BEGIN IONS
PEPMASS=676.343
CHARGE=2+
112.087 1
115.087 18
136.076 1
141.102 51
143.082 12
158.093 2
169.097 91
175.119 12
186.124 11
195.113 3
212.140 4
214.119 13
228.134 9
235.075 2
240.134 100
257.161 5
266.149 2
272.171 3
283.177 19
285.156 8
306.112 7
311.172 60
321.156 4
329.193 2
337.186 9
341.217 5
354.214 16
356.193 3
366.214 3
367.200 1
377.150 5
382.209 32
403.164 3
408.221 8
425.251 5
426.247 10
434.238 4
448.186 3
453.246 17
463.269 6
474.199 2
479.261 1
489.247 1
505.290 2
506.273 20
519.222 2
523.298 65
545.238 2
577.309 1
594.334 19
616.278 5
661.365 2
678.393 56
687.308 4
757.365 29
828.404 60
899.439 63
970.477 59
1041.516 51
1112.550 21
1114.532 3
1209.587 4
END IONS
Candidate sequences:
* AAPAAAAAM(diox)APPGPR	fairly confident, 90%
PTMs: dioxidation on M9 | Monoisotopic mass: 1350.6714 Da | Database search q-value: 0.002 | From protein: Dihydrolipoyllysine-residue acetyltransferase component of pyruvate dehydrogenase complex, mitochondrial (Dlat, Q8BMF4) | Position in protein: 392-406 | Protein's organism: Mus musculus | Precursor neutral mass: 1350.671 Da | Order not fixed by the main ion series: none
Assignments: 175.119 [y1] | 272.171 [y2] | 329.193 [y3] | 426.247 [y4] | 523.298 [y5] | 594.334 [y6] | 757.365 [y7] | 828.404 [y8] | 899.439 [y9] | 970.477 [y10] | 1041.516 [y11] | 1112.550 [y12] | 143.082 [b2] | 240.134 [b3] | 311.172 [b4] | 382.209 [b5] | 453.246 [b6] | 158.093 [y1-NH3] | 506.273 [b7-H2O] | 577.309 [b8-H2O] | 115.087 [a2] | 212.140 [a3] | 283.177 [a4] | 354.214 [a5] | 425.251 [a6] | 141.102 [AP-CO internal] | 169.097 [AP internal] | 195.113 [PP internal] | 214.119 [AAA internal] | 235.075 [AM(diox) internal] | 266.149 [APP internal] | 285.156 [AAAA internal] | 306.112 [AAM(diox) internal] | 377.150 [AAAM(diox) internal] | 403.164 [AM(diox)AP internal] | 112.087 [immonium R-NH3]

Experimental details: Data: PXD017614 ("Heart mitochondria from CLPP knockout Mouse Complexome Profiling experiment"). The sample is from Mus musculus. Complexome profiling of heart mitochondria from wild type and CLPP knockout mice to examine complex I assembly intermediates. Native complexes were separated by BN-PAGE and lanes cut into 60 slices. The sample: material: heart mitochondria; extract: digitonin, BN-PAGE gel slices. The protease used was trypsin. The spectra were recorded on Q Exactive. Peaks come from MaxQuant's processed lists, in which most multiply charged fragments are given as 1+.